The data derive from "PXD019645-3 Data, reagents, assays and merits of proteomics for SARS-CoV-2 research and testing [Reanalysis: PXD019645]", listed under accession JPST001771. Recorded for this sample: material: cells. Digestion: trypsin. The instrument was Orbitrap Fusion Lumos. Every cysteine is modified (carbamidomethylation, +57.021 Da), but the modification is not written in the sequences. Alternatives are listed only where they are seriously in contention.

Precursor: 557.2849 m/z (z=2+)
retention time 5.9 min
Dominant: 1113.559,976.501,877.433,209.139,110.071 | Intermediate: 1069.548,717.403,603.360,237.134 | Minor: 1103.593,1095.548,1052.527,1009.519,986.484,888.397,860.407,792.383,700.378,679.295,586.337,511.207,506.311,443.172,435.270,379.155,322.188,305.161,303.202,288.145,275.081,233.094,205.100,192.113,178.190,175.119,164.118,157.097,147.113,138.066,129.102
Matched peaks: 175.119 y(1); 322.188 y(2); 435.270 y(3); 506.311 y(4); 603.360 y(5); 717.403 y(6); 877.433 y(7); 976.501 y(8); 237.134 b(2); 511.207 b(4); 679.295 b(6); 792.383 b(7); 305.161 y(2)-NH3; 586.337 y(5)-NH3; 700.378 y(6)-NH3; 860.407 y(7)-NH3; 379.155 b(3)-H2O; 209.139 a(2); 1113.559 prec; 275.081 int. CN; 443.172 int. CNPA; 110.071 Imm-H
Putative IDs: {"HVCNPAIFR": "99%"}
Modifications: only the fixed ones; Formula: C49H76N16O12S; Precursor error: +0.3 ppm; Share of listed intensity explained: 86%; Observed mass: 1112.555 Da